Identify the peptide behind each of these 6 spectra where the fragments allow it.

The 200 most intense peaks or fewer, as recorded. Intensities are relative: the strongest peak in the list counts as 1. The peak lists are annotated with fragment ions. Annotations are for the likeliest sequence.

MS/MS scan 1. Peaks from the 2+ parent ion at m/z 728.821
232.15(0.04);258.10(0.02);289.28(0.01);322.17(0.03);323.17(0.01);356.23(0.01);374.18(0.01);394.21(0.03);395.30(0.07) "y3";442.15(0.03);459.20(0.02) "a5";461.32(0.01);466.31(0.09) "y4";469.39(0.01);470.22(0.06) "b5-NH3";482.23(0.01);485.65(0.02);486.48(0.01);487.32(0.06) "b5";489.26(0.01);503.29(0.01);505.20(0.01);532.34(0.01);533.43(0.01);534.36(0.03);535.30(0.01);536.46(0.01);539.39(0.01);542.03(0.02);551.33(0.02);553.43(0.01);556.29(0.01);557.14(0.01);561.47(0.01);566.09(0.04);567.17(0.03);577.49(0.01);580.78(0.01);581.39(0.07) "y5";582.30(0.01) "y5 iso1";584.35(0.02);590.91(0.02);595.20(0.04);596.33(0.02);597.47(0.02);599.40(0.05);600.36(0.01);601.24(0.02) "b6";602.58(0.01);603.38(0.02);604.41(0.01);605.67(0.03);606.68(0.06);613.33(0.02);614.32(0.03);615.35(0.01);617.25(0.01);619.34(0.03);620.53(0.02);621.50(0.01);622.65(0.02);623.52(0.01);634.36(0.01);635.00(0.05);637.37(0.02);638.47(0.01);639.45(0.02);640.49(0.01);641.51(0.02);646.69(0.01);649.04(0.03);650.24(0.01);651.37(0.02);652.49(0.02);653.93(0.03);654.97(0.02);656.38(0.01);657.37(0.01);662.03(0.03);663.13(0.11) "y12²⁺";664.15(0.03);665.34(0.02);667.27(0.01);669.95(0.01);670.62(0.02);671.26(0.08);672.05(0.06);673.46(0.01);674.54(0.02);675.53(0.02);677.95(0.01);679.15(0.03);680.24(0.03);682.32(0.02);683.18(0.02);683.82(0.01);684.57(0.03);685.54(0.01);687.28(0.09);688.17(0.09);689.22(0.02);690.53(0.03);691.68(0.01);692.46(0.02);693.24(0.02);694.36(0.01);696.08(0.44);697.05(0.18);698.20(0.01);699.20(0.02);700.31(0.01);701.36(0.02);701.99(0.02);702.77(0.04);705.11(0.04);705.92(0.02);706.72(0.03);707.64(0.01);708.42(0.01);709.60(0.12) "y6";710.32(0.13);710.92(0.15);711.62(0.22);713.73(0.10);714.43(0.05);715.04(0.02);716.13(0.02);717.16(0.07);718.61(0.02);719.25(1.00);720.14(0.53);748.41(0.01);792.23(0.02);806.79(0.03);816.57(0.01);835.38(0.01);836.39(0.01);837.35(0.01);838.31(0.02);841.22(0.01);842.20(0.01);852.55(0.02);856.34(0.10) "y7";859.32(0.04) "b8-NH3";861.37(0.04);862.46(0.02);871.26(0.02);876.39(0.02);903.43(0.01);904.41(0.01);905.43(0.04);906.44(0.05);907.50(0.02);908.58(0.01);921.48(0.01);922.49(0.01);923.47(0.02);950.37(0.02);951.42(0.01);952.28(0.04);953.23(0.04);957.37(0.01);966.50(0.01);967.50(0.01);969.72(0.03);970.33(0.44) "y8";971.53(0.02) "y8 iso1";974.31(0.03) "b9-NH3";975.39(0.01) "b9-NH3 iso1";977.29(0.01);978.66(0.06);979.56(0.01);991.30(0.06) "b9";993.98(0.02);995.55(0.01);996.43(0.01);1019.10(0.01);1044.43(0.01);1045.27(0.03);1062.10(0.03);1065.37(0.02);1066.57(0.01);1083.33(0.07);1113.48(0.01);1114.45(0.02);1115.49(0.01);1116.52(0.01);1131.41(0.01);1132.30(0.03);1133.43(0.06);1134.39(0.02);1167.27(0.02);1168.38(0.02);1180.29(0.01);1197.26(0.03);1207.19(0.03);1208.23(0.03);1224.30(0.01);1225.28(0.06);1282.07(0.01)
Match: MGANINM[+15.9949]QDAYGR
Reliability: 0.99

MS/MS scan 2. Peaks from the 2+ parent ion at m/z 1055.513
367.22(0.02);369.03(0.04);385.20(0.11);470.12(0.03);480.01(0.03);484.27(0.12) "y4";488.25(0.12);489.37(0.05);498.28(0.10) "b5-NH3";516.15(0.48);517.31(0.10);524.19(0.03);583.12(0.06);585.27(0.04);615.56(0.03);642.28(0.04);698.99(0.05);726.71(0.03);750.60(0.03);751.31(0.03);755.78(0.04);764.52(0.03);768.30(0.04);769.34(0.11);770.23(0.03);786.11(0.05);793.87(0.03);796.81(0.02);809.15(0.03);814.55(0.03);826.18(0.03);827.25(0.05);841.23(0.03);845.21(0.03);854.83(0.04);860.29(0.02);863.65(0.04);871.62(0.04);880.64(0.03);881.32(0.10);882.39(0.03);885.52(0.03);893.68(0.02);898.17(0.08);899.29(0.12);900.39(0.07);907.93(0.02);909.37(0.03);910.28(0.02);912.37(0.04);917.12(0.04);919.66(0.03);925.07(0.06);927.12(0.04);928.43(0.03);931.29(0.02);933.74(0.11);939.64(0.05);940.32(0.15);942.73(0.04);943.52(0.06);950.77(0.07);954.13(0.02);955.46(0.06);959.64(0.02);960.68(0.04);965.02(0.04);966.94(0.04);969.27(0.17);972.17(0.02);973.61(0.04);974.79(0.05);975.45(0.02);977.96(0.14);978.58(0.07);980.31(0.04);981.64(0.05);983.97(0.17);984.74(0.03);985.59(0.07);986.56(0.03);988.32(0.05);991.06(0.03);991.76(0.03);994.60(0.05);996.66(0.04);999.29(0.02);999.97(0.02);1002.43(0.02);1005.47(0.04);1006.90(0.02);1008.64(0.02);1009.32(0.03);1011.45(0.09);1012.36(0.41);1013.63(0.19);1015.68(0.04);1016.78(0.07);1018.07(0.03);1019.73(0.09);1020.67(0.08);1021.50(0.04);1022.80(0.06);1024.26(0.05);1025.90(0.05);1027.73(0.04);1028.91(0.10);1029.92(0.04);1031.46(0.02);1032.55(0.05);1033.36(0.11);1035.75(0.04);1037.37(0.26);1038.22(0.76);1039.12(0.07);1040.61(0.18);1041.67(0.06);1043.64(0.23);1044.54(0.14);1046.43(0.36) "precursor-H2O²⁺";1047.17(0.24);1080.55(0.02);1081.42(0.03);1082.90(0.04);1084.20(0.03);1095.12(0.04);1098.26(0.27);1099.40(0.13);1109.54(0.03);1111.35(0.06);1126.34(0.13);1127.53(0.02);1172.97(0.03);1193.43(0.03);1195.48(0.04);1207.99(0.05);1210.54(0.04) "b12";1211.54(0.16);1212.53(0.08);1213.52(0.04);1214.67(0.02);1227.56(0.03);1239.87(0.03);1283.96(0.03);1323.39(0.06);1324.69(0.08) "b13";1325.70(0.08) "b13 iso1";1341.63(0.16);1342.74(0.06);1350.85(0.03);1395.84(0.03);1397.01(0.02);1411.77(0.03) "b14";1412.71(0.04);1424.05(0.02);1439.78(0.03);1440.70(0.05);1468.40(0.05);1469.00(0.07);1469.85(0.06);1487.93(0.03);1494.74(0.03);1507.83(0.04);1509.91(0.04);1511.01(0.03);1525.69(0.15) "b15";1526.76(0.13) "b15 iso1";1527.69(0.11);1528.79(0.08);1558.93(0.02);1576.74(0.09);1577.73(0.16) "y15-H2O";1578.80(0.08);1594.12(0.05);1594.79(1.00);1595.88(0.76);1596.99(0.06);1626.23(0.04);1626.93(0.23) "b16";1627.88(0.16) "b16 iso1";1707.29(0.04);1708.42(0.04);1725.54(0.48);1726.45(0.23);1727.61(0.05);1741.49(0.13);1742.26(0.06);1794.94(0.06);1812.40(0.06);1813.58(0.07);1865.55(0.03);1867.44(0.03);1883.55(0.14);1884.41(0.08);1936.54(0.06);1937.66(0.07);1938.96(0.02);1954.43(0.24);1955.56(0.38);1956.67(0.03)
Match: QVTVSAESSSSM[+15.9949]NSNTPLVR
Reliability: 0.90

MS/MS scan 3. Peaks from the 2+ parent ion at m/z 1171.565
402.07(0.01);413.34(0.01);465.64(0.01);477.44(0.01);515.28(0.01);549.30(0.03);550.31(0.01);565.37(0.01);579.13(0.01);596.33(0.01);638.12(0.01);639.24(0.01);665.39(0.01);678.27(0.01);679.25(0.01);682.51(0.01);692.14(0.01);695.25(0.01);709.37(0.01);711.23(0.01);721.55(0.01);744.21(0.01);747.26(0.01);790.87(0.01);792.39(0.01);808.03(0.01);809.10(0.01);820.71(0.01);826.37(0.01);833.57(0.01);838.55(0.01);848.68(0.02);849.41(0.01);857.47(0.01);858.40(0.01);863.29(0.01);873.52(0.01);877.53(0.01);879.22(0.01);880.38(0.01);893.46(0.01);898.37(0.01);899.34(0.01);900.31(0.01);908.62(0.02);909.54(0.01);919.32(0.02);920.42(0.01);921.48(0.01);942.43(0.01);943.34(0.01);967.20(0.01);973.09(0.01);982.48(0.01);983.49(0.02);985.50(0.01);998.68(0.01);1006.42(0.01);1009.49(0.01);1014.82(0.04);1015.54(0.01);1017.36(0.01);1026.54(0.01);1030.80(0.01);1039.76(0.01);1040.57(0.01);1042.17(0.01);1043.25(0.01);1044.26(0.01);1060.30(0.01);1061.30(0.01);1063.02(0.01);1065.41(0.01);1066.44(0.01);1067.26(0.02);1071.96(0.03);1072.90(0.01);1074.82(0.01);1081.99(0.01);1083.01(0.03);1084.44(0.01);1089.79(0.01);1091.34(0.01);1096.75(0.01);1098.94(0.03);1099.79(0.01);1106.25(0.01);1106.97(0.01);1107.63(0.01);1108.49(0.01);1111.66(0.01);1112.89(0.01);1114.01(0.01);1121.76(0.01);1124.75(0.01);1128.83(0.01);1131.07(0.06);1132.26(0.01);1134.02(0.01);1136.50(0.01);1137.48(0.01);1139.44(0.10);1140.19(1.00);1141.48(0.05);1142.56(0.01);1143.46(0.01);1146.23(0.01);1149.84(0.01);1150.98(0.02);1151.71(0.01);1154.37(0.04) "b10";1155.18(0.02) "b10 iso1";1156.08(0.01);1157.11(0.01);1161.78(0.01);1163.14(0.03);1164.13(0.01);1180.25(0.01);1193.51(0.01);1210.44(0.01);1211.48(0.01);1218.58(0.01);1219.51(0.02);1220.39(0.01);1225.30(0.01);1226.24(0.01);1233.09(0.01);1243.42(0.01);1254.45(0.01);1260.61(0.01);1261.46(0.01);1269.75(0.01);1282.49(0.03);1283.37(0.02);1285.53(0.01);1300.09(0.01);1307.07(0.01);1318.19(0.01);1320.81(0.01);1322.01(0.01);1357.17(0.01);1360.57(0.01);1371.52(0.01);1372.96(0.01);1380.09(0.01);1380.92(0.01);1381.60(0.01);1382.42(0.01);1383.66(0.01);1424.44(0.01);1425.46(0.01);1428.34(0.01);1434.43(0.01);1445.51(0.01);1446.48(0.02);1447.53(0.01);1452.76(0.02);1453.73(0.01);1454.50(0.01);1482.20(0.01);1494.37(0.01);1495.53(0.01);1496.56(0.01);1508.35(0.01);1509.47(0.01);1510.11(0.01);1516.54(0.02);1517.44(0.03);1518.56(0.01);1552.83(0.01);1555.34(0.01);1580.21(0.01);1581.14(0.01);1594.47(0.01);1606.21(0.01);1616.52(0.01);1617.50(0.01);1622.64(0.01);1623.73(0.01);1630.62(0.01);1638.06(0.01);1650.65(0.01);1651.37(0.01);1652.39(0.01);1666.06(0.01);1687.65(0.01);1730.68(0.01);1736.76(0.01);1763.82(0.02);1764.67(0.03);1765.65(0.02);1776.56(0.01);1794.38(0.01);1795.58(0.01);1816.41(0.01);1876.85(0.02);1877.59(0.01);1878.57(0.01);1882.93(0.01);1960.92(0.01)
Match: HNDNIMLTKSGHMFHIDFGK
Reliability: 0.90

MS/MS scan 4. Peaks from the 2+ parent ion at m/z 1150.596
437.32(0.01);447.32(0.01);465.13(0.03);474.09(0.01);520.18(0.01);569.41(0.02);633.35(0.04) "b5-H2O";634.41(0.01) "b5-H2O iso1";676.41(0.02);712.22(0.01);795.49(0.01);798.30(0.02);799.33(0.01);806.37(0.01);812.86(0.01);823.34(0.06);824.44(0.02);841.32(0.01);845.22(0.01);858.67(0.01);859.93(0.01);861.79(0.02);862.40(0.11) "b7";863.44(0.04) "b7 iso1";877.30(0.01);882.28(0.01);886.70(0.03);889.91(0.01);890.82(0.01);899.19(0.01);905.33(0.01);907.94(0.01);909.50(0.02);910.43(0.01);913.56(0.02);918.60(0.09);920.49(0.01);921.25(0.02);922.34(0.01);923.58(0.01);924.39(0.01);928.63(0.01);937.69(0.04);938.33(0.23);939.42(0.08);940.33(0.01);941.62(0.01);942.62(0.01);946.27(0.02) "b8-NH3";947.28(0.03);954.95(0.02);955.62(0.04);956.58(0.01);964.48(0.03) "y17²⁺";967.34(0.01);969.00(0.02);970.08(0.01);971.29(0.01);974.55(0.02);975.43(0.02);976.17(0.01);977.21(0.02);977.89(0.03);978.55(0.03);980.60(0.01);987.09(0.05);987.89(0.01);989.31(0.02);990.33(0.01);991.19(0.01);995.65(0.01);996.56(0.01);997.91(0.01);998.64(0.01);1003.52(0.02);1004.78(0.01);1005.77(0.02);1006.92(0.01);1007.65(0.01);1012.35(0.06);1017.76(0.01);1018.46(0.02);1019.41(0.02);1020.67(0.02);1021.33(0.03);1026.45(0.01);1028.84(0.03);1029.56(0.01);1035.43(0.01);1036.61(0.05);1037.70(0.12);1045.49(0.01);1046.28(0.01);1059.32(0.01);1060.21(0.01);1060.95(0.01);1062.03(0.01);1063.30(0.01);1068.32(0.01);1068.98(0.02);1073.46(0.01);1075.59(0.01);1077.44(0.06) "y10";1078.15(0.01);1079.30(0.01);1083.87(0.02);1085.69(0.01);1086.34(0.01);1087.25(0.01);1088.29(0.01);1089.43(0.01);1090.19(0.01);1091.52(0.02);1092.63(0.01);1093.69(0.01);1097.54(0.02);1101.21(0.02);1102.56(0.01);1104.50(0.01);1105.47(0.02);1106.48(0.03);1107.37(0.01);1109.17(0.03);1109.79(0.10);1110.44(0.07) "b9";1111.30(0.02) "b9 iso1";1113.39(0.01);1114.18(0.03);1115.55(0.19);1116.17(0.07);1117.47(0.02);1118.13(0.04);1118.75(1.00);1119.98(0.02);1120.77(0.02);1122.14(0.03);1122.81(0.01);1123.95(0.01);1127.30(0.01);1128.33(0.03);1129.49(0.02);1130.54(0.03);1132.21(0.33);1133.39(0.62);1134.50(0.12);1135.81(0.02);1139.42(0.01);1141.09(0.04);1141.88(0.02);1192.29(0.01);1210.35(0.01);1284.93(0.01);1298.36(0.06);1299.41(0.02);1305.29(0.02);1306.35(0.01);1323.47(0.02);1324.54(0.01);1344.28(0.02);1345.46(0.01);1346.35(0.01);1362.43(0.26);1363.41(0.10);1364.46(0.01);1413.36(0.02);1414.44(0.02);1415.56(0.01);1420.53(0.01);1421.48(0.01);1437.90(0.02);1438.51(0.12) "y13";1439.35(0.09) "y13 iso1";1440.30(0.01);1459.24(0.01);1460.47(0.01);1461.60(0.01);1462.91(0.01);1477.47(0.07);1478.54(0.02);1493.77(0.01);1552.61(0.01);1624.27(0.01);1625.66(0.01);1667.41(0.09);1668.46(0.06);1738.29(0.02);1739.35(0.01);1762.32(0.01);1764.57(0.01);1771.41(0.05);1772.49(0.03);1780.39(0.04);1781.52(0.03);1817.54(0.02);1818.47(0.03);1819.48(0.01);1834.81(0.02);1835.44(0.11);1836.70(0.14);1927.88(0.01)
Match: MIKYDPNTFLSENISKSSII
Reliability: 0.60
Alternatives: IITHPNFNGNTLDNDIM[+15.9949]LIK via the M+1 peak (confidence 0.20); something unlisted (confidence 0.20)
The fragments do not clearly separate these candidates.

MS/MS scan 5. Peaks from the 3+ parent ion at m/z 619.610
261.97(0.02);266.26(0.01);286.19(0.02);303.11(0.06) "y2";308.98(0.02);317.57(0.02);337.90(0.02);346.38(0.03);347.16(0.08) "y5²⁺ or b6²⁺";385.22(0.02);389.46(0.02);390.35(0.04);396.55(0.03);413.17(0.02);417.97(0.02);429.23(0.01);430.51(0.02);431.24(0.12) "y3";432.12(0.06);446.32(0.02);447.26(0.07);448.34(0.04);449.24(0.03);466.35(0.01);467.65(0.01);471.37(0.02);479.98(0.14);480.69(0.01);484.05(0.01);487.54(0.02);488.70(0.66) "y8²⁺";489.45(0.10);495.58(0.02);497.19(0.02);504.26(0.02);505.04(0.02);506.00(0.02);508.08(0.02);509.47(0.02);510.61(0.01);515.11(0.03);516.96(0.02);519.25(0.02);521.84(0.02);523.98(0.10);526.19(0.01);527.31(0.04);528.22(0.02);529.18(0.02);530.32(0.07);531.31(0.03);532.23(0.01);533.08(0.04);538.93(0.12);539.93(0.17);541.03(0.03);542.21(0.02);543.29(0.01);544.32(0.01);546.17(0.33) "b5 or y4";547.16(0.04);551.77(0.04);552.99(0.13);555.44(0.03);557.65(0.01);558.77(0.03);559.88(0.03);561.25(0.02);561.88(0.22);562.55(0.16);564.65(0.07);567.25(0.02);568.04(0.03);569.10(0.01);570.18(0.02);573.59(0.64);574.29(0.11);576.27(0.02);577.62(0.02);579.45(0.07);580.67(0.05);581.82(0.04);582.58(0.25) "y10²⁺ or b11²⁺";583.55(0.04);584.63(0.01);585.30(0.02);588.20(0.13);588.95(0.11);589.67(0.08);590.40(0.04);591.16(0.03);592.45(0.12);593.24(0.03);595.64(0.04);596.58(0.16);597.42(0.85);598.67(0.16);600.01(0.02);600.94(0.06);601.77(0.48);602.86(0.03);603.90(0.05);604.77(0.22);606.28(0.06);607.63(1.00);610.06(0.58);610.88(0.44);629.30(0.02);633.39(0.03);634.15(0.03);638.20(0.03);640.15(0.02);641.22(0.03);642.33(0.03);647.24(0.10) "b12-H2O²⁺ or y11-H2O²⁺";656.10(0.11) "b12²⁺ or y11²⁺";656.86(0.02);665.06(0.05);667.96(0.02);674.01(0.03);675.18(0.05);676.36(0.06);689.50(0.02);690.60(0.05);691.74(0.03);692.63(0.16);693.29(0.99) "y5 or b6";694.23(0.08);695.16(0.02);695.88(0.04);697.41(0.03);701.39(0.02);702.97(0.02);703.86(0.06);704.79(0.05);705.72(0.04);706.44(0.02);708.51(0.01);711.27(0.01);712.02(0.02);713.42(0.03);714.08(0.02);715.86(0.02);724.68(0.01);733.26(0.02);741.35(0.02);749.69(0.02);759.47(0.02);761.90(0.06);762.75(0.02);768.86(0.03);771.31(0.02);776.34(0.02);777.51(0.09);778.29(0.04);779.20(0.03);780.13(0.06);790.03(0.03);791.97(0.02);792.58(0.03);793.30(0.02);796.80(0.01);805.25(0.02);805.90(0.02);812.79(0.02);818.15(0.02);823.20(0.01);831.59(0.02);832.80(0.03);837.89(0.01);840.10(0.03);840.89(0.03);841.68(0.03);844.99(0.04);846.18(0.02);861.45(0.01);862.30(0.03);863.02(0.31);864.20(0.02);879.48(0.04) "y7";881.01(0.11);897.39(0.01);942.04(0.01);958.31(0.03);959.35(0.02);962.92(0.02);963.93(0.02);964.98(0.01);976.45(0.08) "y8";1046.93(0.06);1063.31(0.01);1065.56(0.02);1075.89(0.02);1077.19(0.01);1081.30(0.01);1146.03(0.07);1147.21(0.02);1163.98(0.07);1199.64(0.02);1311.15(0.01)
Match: [-17.0265]-QATM[+15.9949]DFSTPSVFDQQR
Reliability: 0.99

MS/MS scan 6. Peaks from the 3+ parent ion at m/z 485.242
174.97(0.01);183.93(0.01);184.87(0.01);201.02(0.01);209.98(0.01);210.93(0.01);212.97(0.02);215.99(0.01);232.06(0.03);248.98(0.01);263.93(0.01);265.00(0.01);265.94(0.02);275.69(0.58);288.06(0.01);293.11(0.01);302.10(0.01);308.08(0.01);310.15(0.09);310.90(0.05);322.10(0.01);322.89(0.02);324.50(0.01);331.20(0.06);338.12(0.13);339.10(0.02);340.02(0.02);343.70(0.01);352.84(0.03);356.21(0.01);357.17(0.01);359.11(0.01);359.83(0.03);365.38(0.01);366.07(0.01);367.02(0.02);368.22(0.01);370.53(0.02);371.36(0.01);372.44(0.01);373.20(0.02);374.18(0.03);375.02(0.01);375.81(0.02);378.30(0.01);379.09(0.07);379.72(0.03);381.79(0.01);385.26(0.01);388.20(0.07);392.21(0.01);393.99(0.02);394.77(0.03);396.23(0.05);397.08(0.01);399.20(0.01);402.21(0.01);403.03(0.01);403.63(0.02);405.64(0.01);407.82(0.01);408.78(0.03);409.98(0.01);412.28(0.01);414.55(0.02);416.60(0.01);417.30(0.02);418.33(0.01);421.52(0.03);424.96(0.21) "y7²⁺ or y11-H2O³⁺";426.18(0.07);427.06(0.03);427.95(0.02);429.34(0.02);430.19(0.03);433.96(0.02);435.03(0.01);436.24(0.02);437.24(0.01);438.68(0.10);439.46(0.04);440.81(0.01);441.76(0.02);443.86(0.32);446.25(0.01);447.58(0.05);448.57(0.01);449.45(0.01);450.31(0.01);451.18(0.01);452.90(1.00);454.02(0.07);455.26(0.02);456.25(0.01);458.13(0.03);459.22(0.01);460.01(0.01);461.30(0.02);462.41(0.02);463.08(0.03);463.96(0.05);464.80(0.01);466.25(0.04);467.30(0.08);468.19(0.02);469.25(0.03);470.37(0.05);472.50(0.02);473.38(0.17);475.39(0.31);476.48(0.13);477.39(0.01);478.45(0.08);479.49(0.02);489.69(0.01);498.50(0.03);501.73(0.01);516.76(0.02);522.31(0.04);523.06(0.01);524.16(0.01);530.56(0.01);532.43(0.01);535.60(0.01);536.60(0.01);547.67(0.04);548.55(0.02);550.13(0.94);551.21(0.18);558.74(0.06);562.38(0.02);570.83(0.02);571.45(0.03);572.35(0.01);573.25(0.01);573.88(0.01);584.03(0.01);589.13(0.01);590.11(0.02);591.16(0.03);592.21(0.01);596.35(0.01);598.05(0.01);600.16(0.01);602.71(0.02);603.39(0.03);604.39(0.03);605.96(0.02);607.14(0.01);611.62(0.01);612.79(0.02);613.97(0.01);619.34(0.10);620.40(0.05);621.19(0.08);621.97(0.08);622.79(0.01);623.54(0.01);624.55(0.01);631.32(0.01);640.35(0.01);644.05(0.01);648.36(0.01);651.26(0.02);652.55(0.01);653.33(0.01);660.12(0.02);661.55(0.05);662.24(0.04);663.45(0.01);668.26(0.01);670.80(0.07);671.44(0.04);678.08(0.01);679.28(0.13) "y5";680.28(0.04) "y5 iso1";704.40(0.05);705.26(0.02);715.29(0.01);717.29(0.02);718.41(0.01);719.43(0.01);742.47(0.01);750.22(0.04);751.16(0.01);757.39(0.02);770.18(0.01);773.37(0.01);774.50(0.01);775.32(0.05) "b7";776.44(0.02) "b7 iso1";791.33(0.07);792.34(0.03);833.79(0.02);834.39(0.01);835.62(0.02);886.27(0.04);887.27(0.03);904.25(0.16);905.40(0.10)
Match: YQESPGIQM[+15.9949]KTR
Reliability: 0.95

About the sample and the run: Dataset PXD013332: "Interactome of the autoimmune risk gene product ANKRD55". Sample from Homo sapiens. Cleavage enzyme: trypsin. Ions fragmented via CID. Fragment m/z values are accurate only to about 0.5.